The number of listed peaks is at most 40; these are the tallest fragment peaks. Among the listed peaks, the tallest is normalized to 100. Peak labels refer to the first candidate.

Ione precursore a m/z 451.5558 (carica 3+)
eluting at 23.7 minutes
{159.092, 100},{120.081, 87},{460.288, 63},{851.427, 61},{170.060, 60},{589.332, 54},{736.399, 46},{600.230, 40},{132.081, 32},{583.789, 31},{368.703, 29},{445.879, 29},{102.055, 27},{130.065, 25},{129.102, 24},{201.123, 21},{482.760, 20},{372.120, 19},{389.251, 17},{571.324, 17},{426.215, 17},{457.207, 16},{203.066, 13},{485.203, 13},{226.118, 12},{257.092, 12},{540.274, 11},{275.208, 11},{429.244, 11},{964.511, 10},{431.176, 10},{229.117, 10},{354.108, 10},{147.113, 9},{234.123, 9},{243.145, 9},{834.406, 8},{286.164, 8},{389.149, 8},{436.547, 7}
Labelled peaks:
102.055 Imm-E
120.081 Imm-F
129.102 y1-H2O+
147.113 y1+
159.092 Imm-W
201.123 DI-CO internal
203.066 SD internal
229.117 DI internal
243.145 NK internal
275.208 y2+
286.164 y5-H2O++
368.703 y6++
389.149 b3+
389.251 y3+
426.215 y7++
431.176 SDID internal
445.879 parent-NH3+++
460.288 y4+
482.760 y8++
540.274 y9++
571.324 y5-H2O+
583.789 y10++
589.332 y5+
736.399 y6+
834.406 y7-NH3+
851.427 y7+
964.511 y8+
Candidate: WSDIDFEANKK
Probability: 99%
Modifications: none
Error: +3.5 ppm
Intensity explained: 74%
Backbone bonds with an ion: 10 of 10
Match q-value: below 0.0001
Taxon: Cellulophaga lytica
Residues whose order the peaks leave open: none

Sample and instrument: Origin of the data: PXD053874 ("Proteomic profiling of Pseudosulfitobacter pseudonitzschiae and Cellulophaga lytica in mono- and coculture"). Species in the dataset: Cellulophaga lytica and Pseudosulfitobacter pseudonitzschiae. Experimental condition: material: cells from agar colonies; medium: RMAR agar (1.2% agar). Digestion was done with trypsin. Which instrument and fragmentation? Orbitrap Exploris 480 and HCD.